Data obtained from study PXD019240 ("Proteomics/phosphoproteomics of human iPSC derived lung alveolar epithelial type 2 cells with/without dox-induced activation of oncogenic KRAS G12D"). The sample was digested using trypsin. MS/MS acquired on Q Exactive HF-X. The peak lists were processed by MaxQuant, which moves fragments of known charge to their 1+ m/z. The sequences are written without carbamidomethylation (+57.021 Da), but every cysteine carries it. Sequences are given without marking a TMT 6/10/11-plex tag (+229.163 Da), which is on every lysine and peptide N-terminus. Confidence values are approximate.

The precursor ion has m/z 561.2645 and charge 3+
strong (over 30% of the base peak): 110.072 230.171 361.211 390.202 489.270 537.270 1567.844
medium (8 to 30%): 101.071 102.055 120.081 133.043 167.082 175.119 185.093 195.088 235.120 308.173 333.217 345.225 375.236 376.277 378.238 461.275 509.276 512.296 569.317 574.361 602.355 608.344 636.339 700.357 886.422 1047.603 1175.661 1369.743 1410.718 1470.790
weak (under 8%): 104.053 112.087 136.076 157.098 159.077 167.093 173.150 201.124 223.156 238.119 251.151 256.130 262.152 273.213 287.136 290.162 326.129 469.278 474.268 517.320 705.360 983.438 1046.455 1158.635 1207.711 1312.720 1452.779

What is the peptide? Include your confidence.
1) CFVCGEMGHLSR 0.99

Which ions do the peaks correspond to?
102.055 [imm(E)] | 104.053 [imm(M)] | 110.072 [imm(H)] | 112.087 [imm(R-17)] | 120.081 [imm(F)] | 133.043 [imm(C(cam))] | 175.119 [y1] | 230.171 [whole tag] | 262.152 [y2] | 308.173 [internal-GHL] | 326.129 [internal-MGH] | 375.236 [y3] | 390.202 [b1] | 509.276 [a2] | 512.296 [y4] | 537.270 [b2] | 569.317 [y5] | 608.344 [a3] | 636.339 [b3] | 700.357 [y6] | 886.422 [y8] | 1046.455 [y9]

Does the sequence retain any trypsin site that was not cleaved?
No.